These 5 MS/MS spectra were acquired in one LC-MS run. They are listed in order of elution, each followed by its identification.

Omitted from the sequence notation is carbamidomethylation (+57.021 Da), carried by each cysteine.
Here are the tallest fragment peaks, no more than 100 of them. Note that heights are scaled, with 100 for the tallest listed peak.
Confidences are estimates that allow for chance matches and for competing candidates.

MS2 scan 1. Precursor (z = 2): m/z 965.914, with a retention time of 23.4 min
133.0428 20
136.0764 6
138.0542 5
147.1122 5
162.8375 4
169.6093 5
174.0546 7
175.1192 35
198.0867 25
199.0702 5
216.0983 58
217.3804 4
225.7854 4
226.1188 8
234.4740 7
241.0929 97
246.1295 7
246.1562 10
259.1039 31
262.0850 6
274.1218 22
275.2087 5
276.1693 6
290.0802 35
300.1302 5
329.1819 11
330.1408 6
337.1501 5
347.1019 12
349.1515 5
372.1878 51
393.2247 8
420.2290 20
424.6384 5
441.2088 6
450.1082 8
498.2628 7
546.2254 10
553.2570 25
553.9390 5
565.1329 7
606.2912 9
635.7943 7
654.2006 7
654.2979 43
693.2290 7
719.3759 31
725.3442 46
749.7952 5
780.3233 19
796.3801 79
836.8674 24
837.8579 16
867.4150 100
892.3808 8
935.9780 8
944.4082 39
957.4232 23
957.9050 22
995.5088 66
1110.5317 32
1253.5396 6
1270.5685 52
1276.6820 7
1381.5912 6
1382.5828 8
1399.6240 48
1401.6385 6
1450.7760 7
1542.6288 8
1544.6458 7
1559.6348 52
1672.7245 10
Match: [+43.0058]-SQLCECDKAAATCFAR
Chance of being right: 99%
Elemental formula: C76H123N25O28S3 | Bond coverage: 13 of 15 | Protein: Phospholipase A2, membrane associated (PLA2G2A, P14555)
Peak annotations: 867.4150 y8+, 241.0929 b2-H2O+, 796.3801 y7+, 995.5088 y9+, 1270.5685 y11+, 1559.6348 y13+, 372.1878 b3+, 725.3442 y6+, 654.2979 y5+, 290.0802 internal CE, 175.1192 y1+, 1110.5317 y10+, 259.1039 b2+, 553.2570 y4+, 836.8674 y14++, 274.1218 internal LC, 133.0428 imm C(cam), 780.3233 y13++, 246.1562 y2+, 1672.7245 y14+, 393.2247 y3+, 892.3808 y15-NH3++, 450.1082 internal CEC, 1382.5828 y12-NH3+, 246.1295 internal LC-CO, 498.2628 y9++, 1381.5912 y12-H2O+, 262.0850 internal TC, 1253.5396 y11-NH3+

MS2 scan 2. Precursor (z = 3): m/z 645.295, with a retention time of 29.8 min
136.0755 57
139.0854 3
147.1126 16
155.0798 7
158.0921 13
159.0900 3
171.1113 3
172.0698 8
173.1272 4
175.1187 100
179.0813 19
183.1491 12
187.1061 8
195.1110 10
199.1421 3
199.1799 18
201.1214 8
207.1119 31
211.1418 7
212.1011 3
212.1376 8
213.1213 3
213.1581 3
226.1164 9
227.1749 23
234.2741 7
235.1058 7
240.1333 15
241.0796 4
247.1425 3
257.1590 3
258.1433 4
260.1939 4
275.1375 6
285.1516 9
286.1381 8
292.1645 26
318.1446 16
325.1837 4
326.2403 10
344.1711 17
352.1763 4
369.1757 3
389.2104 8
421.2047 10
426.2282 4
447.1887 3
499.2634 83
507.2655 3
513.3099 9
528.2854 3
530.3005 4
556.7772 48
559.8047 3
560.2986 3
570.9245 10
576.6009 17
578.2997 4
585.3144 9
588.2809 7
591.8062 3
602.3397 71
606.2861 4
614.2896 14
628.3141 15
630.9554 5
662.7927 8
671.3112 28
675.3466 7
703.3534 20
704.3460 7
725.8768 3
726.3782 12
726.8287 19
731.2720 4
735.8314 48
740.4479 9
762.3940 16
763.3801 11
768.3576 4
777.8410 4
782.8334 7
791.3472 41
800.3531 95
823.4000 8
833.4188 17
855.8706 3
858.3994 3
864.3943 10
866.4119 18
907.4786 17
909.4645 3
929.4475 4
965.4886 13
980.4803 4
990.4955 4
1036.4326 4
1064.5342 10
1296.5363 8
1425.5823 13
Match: [+43.0058]-YKEENDDFASFRVDR
Chance of being right: 99%
Elemental formula: C83H120N24O30 | Bond coverage: 9 of 14 | Protein: Histidine-rich glycoprotein (HRG, P04196)
Peak annotations: 175.1187 y1+, 800.3531 y13++, 499.2634 y8++, 136.0755 imm Y, 735.8314 y12++, 556.7772 y9++, 791.3472 y13-H2O++, 207.1119 internal SF-CO, 671.3112 y11++, 726.8287 y12-H2O++, 179.0813 a1+, 576.6009 y14+++, 833.4188 y7-NH3+, 318.1446 b2-NH3+, 762.3940 y6-NH3+, 240.1333 internal KE-H2O, 614.2896 y10++, 158.0921 y1-NH3+, 195.1110 y3++, 864.3943 y14++, 662.7927 y11-NH3++, 389.2104 y3+, 235.1058 internal SF, 258.1433 internal KE, 447.1887 b3-NH3+, 528.2854 y4-NH3+

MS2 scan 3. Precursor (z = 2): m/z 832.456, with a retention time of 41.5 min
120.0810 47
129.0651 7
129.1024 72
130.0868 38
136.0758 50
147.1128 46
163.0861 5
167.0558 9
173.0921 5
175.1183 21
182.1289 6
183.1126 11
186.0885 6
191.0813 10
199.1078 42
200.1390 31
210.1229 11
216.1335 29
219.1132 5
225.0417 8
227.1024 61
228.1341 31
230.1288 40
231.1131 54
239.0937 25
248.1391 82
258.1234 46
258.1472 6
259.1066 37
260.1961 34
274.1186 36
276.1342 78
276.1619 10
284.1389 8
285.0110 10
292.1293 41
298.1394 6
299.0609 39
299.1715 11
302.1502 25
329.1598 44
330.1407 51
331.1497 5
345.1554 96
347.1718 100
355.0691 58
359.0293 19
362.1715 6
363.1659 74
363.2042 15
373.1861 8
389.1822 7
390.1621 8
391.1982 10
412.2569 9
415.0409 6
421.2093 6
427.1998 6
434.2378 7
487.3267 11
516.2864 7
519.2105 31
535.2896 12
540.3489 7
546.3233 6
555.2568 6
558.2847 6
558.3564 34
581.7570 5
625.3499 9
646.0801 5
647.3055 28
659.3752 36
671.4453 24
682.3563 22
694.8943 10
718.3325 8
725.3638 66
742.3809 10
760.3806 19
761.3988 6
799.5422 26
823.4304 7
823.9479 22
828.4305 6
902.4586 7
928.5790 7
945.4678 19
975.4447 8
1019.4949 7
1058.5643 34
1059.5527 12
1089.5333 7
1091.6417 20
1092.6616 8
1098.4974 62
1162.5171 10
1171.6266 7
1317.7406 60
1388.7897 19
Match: QFAPEYEKIANILK
Chance of being right: 99%
Elemental formula: C78H122N18O22 | Bond coverage: 10 of 13 | Protein: Protein disulfide-isomerase A4 (PDIA4, P13667)
Peak annotations: 347.1718 b3+, 248.1391 a2+, 276.1342 b2+, 129.1024 y1-H2O+, 227.1024 internal PE, 1317.7406 y11+, 330.1407 b3-NH3+, 136.0758 imm Y, 120.0810 imm F, 147.1128 y1+, 258.1234 b2-H2O+, 329.1598 b3-H2O+, 199.1078 internal PE-CO, 130.0868 y1-NH3+, 259.1066 b2-NH3+, 659.3752 y11++, 260.1961 y2+, 558.3564 y5+, 200.1390 internal NI-CO, 228.1341 internal NI, 519.2105 internal PEYE, 647.3055 internal PEYEK, 799.5422 y7+, 671.4453 y6+, 823.9479 parent-NH3++, 1091.6417 y9+, 1388.7897 y12+, 299.1715 internal IAN, 487.3267 y4+, 694.8943 y12++, 412.2569 internal IANI, 975.4447 b8-H2O+, 718.3325 b6-H2O+, 1089.5333 b9-NH3+, 928.5790 y8+, 546.3233 y9++, 421.2093 internal YEK, 298.1394 internal APE, 186.0885 internal AN, 427.1998 b4-NH3+, 555.2568 b5-H2O+, 258.1472 internal EK, 219.1132 internal FA

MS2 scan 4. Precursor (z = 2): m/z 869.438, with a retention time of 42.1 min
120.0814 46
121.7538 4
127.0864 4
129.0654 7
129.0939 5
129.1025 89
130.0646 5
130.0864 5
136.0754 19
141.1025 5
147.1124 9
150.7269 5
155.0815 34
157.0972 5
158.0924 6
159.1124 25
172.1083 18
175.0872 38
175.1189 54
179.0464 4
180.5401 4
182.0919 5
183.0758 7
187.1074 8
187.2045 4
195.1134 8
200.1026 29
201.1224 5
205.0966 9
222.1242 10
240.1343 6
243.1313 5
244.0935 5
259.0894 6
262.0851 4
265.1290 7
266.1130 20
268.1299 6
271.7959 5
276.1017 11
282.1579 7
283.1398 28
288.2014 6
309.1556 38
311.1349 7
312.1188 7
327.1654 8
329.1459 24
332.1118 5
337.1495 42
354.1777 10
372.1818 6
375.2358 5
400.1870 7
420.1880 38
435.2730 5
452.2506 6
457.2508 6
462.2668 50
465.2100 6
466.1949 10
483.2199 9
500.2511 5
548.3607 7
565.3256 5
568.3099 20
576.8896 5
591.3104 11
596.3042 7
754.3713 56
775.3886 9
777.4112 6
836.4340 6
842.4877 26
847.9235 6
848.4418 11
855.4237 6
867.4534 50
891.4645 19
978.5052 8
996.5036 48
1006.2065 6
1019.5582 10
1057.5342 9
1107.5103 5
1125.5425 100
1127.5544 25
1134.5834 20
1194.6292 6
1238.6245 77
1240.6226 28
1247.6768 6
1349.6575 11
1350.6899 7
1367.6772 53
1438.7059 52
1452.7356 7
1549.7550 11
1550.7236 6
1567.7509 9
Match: [+43.0058]-KQAELEEIYESSIR
Chance of being right: 99%
Elemental formula: C74H120N20O28 | Bond coverage: 13 of 13 | Protein: Adhesion G protein-coupled receptor E5 (ADGRE5, P48960)
Peak annotations: 1125.5425 y9+, 1238.6245 y10+, 754.3713 y6+, 175.1189 y1+, 1367.6772 y11+, 1438.7059 y12+, 867.4534 y7+, 462.2668 y4+, 996.5036 y8+, 200.1026 internal QA, 283.1398 b2-NH3+, 329.1459 internal QAE, 136.0754 imm Y, 172.1083 b1+, 591.3104 y5+, 1549.7550 y13-NH3+, 1349.6575 y11-H2O+, 354.1777 b3-NH3+, 483.2199 b4-NH3+, 282.1579 b2-H2O+, 596.3042 b5-NH3+, 311.1349 internal QAE-H2O, 288.2014 y2+, 158.0924 y1-NH3+, 201.1224 internal SI, 500.2511 b4+, 375.2358 y3+

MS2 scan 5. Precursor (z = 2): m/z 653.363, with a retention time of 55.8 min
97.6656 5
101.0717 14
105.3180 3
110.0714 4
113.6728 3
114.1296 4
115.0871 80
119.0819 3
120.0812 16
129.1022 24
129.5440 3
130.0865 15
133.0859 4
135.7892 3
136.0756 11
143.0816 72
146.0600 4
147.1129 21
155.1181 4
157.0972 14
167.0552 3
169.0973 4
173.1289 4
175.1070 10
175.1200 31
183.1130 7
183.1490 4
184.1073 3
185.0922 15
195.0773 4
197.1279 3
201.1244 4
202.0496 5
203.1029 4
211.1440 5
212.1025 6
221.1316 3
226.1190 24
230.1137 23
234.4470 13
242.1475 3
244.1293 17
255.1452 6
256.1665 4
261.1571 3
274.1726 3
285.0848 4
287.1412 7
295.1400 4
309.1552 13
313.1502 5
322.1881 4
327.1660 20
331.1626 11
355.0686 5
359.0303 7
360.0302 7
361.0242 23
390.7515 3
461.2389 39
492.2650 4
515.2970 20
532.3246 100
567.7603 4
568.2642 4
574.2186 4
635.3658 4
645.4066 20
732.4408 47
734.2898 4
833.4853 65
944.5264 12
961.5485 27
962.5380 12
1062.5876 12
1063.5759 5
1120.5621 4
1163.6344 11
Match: [+43.0058]-VTTQTSLPLFR
Chance of being right: 99%
Elemental formula: C58H96N16O18 | Bond coverage: 9 of 10 | Protein: Sorting nexin-1 (SNX1, Q13596)
Peak annotations: 532.3246 y4+, 115.0871 a1+, 143.0816 b1+, 833.4853 y7+, 732.4408 y6+, 175.1200 y1+, 961.5485 y8+, 226.1190 b2-H2O+, 230.1137 internal TQ, 515.2970 y4-NH3+, 645.4066 y5+, 327.1660 b3-H2O+, 244.1293 b2+, 120.0812 imm F, 185.0922 internal TT-H2O, 101.0717 imm Q, 1062.5876 y9+, 944.5264 y8-NH3+, 1163.6344 y10+, 331.1626 internal TTQ, 175.1070 internal TT-CO, 183.1130 internal SL-H2O, 212.1025 internal TQ-H2O, 313.1502 internal TTQ-H2O, 211.1440 internal LP, 173.1289 internal SL-CO, 183.1490 internal LP-CO, 203.1029 internal TT, 322.1881 y2+, 201.1244 internal SL

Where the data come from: The sample was obtained from Homo sapiens. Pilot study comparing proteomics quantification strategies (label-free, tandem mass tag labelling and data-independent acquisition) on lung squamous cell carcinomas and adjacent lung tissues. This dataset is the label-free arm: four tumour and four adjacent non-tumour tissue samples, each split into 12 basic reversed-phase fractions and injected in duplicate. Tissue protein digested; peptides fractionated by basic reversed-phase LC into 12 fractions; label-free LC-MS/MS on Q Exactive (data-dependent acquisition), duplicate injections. Proteolytic enzyme: trypsin. The peptide ions were fragmented by HCD.